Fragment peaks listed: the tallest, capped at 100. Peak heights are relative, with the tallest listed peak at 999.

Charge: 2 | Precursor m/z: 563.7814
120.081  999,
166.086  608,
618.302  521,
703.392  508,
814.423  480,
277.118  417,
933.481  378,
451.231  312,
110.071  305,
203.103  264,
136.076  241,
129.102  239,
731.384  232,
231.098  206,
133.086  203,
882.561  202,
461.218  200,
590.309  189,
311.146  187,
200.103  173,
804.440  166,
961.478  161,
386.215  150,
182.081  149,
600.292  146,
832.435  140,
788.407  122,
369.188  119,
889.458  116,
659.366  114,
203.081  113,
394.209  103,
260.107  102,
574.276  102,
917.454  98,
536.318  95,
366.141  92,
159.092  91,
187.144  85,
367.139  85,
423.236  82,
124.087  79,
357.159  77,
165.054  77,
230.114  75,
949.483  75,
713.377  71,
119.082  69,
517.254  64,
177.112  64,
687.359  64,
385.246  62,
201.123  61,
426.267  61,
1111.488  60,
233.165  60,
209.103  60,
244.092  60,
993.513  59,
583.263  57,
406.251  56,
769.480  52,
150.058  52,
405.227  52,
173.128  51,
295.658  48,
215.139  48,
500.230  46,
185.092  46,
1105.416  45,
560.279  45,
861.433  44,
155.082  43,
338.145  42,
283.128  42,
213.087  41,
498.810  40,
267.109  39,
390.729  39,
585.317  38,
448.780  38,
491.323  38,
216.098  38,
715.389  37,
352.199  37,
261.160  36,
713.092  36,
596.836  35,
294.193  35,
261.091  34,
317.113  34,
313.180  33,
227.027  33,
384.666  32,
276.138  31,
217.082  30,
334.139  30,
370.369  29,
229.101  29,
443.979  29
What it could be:
* TQRMTITEF (confidence 99%)
Mods: none | Molecular formula: C48H79N13O16S | Precursor mass error: -0.5 ppm | From protein: MAP kinase-activated protein kinase 2 (MAPKAPK2, P49137) | Location: 311-319 | Species: Homo sapiens | Observed mass: 1125.548 Da
Peak labels: immonium F (120.081); y1 (166.086); b5 (618.302); a6 (703.392); b7-H2O (814.423); y2-H2O (277.118); a8 (933.481); b6 (731.384); a5 (590.309); a7 (804.440); b8 (961.478); b3 (386.215); b5-H2O (600.292); b7 (832.435); b3-NH3 (369.188); b2 (230.114); b6-H2O (713.377); b4 (517.254); b4-NH3 (500.230); b2-NH3 (213.087)

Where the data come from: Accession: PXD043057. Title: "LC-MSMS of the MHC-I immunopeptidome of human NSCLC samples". The specimen is from Homo sapiens. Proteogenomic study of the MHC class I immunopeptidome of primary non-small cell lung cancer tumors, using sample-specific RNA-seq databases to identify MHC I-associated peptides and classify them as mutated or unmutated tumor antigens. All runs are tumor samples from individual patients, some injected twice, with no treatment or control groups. Conditions of this sample: material: lung tumor tissue; clinical group: non-small cell lung carcinoma; extract: MHC class I immunoprecipitation (W6/32), eluted peptides. Protease: none. These spectra were measured on orbitrap.